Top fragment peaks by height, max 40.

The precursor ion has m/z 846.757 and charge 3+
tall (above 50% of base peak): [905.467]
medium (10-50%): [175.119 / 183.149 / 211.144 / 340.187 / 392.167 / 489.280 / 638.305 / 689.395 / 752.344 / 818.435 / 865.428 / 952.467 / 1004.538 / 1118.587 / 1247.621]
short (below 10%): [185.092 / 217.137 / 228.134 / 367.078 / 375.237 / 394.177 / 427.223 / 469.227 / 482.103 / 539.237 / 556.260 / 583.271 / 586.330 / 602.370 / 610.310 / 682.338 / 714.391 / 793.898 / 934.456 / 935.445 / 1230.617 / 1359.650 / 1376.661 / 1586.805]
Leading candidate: M(+15.99)LMFVNISPLEENVSESLNSLR 0.55 / MLM(+15.99)FVNISPLEENVSESLNSLR 0.45
Assignments for the leading candidate:
y1	175.119
int. PL-CO	183.149
int. SP	185.092
int. PL	211.144
int. NI	228.134
int. PLE	340.187
y3	375.237
b3	392.167
int. SPLE	427.223
int. PLEE	469.227
y4	489.280
b4	539.237
int. PLEEN	583.271
y5	602.370
a5	610.310
b5	638.305
int. PLEENV	682.338
y6	689.395
b6	752.344
y14 2+	793.898
y7	818.435
b7	865.428
y8	905.467
b8-H2O	934.456
b8-NH3	935.445
b8	952.467
y9	1004.538
y10	1118.587
y11-NH3	1230.617
y11	1247.621
y12-NH3	1359.650
y12	1376.661
y14	1586.805

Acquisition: Sample origin: Mus musculus. Nuclear extracts from 50 million cells, sonication and Benzonase digestion, overnight GFP-trap magnetic agarose immunoprecipitation, five washes. Conditions of this sample: material: nuclear extract; extract: GFP-trap immunoprecipitate. The protease here was trypsin. These are HCD spectra acquired on Q Exactive HF-X.